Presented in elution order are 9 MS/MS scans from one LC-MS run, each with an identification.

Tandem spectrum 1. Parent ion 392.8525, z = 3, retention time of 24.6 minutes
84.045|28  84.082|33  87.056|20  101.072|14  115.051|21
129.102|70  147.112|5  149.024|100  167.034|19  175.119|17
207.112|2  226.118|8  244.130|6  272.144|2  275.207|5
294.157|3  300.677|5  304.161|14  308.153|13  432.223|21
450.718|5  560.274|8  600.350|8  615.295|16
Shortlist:
  GGDKMQQQER, 99%
Molecular formula: C45H77N17O18S
Precursor mass error: +0.3 ppm
Bond coverage: 5 of 9
Explained peaks:
  84.045 imm. E-H2O
  84.082 imm. K-NH3
  87.056 a2
  101.072 imm. Q
  115.051 b2
  175.119 y1
  304.161 y2
  432.223 y3
  560.274 y4

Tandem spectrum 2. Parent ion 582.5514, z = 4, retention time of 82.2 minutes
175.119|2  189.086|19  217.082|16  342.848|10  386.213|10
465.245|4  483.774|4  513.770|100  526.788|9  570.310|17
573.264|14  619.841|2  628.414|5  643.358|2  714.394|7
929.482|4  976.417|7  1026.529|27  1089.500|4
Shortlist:
  SEEESKTAGGIVLPGSAAEKPNR, 90%
Molecular formula: C97H163N29O37
Precursor mass error: +0.0 ppm
Bond coverage: 10 of 22
Explained peaks:
  175.119 y1
  189.086 a2
  217.082 b2
  342.848 y10 3+
  386.213 y3
  465.245 y9 2+
  513.770 y10 2+
  570.310 y11 2+
  619.841 y12 2+
  643.358 y5
  714.394 y6
  929.482 y9
  976.417 b10
  1026.529 y10
  1089.500 b11

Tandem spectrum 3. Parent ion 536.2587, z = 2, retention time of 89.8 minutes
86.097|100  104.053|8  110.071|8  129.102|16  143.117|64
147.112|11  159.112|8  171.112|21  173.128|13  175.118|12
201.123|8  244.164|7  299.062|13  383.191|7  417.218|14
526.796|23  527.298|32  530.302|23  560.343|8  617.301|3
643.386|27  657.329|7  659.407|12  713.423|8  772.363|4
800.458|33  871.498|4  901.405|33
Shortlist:
  AVEDTAFYR, 98%
Molecular formula: C48H70N12O16
Precursor mass error: -0.4 ppm
Bond coverage: 4 of 8
Explained peaks:
  143.117 a2
  171.112 b2
  175.118 y1
  657.329 y5
  772.363 y6
  901.405 y7

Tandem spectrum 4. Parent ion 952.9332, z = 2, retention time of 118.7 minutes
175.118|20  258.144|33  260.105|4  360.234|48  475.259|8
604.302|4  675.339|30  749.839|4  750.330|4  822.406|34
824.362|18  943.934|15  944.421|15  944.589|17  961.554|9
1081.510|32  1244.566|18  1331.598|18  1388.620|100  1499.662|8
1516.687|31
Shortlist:
  VGTMQGSYQMFAEDGKR, 99%
Molecular formula: C80H125N23O27S2
Precursor mass error: -2.0 ppm
Bond coverage: 12 of 16
Explained peaks:
  175.118 y1
  258.144 b3
  260.105 internal MQ
  360.234 y3
  475.259 y4
  604.302 y5
  675.339 y6
  749.839 y13-H2O 2+
  750.330 y13-NH3 2+
  822.406 y7
  824.362 b8
  943.934 parent-H2O 2+
  944.421 parent-NH3 2+
  1081.510 y9
  1244.566 y10
  1331.598 y11
  1388.620 y12
  1499.662 y13-NH3
  1516.687 y13

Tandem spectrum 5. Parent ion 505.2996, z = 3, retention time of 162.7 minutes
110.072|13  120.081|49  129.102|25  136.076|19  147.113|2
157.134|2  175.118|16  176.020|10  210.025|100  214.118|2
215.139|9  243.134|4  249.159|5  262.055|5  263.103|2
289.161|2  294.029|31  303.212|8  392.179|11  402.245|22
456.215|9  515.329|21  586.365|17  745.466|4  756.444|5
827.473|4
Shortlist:
  LFRLPEATAIINR, 99%
Molecular formula: C69H116N20O18
Precursor mass error: -0.4 ppm
Bond coverage: 7 of 12
Explained peaks:
  120.081 imm. F
  175.118 y1
  289.161 y2
  402.245 y3
  515.329 y4
  586.365 y5
  756.444 b6
  827.473 b7

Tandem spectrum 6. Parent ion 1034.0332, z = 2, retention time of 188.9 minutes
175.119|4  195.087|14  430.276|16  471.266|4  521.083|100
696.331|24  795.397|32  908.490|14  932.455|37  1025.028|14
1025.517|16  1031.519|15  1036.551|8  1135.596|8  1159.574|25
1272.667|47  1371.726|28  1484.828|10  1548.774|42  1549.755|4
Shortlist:
  HGETSALVLQVGGSWDALAR, 90%
Molecular formula: C90H143N27O29
Precursor mass error: -1.3 ppm
Bond coverage: 9 of 19
Explained peaks:
  175.119 y1
  195.087 b2
  430.276 y4
  696.331 b7
  795.397 b8
  908.490 b9
  932.455 y9
  1025.028 parent-H2O 2+
  1025.517 parent-NH3 2+
  1031.519 y10
  1036.551 b10
  1135.596 b11
  1159.574 y11
  1272.667 y12
  1371.726 y13
  1484.828 y14

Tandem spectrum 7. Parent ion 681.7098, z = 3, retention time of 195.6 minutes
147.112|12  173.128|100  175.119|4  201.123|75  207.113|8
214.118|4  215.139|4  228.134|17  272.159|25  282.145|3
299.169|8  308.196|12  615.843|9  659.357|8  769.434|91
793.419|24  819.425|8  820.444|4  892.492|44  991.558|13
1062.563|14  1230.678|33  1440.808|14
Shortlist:
  SLAFSPPLPLVMTEKDAVK, 90%
Molecular formula: C94H155N21O27S
Precursor mass error: -2.3 ppm
Bond coverage: 6 of 18
Explained peaks:
  147.112 y1
  173.128 a2
  201.123 b2
  272.159 b3
  282.145 internal SPP
  308.196 internal PPL
  615.843 y11 2+
  769.434 y14 2+
  892.492 b9-H2O
  1230.678 y11
  1440.808 y13

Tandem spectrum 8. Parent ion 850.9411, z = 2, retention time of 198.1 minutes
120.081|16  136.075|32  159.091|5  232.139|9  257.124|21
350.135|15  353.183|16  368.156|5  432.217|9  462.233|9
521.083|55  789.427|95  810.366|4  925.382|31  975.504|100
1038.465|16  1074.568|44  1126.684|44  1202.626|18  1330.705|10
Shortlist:
  ELQQQVWPLFAEGR, 99%
Molecular formula: C78H117N21O22
Precursor mass error: -0.3 ppm
Bond coverage: 7 of 13
Explained peaks:
  120.081 imm. F
  159.091 imm. W
  232.139 y2
  257.124 internal QQ
  353.183 b3-H2O
  432.217 y4
  789.427 y7
  975.504 y8
  1074.568 y9
  1202.626 y10
  1330.705 y11

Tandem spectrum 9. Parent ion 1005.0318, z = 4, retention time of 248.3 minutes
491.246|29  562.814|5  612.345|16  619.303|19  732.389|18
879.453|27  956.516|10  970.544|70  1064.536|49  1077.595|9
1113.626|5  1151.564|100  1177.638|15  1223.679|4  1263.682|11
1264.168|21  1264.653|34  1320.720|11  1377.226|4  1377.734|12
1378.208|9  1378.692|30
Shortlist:
  LLHIHENIPGVLSEINKVFAENGINISGQFLQTNEK via the M+1 peak, 90%
Molecular formula: C180H287N49O55
Bond coverage: 13 of 35
Explained peaks:
  491.246 y4
  562.814 b10 2+
  612.345 b11 2+
  619.303 y5
  732.389 y6
  879.453 y7
  970.544 b8
  1064.536 y9
  1077.595 b19 2+
  1151.564 y10
  1177.638 b21 2+
  1223.679 b11
  1264.653 y11
  1378.692 y12

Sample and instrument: The sample was obtained from Pseudomonas putida KT2440. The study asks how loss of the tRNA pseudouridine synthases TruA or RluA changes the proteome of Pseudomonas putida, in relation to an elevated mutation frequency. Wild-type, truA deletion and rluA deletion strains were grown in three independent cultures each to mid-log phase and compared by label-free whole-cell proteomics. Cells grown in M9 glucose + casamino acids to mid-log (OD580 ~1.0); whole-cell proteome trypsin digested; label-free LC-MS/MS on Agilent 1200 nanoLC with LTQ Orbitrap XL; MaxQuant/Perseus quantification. Sample details: strain: PaW85 (KT2440 isogenic); material: whole cells; genotype: wild type; medium: M9 glucose + casamino acids; time: mid-log phase. Digestion was done with trypsin. Instrument | LTQ Orbitrap XL.